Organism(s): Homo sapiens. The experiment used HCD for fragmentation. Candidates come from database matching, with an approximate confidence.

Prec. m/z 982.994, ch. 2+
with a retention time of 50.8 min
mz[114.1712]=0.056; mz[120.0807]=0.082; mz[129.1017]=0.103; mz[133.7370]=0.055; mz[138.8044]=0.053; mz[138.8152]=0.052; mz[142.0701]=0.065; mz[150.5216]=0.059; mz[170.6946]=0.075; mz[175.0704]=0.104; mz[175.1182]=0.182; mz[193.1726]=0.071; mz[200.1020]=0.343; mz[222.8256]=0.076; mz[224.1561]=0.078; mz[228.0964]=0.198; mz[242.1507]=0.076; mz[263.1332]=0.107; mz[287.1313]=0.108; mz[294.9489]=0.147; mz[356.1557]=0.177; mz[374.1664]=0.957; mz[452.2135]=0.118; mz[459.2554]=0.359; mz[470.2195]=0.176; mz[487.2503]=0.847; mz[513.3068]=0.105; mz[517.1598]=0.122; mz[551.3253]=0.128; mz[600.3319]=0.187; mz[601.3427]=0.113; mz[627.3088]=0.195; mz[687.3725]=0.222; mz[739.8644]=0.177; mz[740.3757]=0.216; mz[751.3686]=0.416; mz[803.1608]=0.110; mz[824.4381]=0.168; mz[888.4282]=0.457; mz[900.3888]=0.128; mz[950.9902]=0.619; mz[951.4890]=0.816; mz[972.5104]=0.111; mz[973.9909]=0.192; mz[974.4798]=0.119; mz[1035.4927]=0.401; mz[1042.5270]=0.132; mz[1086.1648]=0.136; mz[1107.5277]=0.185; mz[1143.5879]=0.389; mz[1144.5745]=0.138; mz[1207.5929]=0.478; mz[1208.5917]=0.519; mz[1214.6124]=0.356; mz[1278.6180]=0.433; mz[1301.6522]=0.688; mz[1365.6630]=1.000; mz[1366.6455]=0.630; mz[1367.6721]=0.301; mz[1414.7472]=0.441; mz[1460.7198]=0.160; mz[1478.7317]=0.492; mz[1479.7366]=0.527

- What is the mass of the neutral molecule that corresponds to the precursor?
  Taking the proton mass 1.00728 off the m/z and then multiplying by 2 gives 1963.973 Da.

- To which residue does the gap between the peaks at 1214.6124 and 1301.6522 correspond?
  Observed difference: 87.0398. Matching residue: serine (S). Residue mass: 87.0320.

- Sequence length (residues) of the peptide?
  Residues: 19.

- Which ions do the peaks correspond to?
  y1 175.1182
y7 751.3686
y8 888.4282
y9 1035.4927
y11 1207.5929
y12 1278.6180
y13 1365.6630
y14 1478.7317
y14²⁺ 739.8644
b2 175.0704
b4 374.1664
b5 487.2503
b6 600.3319
b7 687.3725
b12 1214.6124
b13 1301.6522
y8-CH4SO 824.4381
y11-CH4SO 1143.5879
y14-H2O 1460.7198
b3-H2O 228.0964
b4-H2O 356.1557
b5-NH3 470.2195
a5 459.2554
parent-CH4SO²⁺ 950.9902
parent-H2O²⁺ 973.9909
parent-NH3²⁺ 974.4798
int AQ 200.1020
int QI 242.1507
int SAQ 287.1313
imm. F 120.0807
parent-CH4SO²⁺ 13C 951.4890
y11 13C 1208.5917
y14 13C 1479.7366

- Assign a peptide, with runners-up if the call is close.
  SSAQIISATAFHSSM[+15.9949]ALAR
Est. probability: 0.99
Could also be: none

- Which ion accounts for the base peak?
  The ion observed at m/z 1365.6630 is y13. It represents the last 13 residues (SATAFHSSMALAR), charge 1+.

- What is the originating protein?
  Transcriptional enhancer factor TEF-3 (TEAD4, Q15561), residues 134 to 152.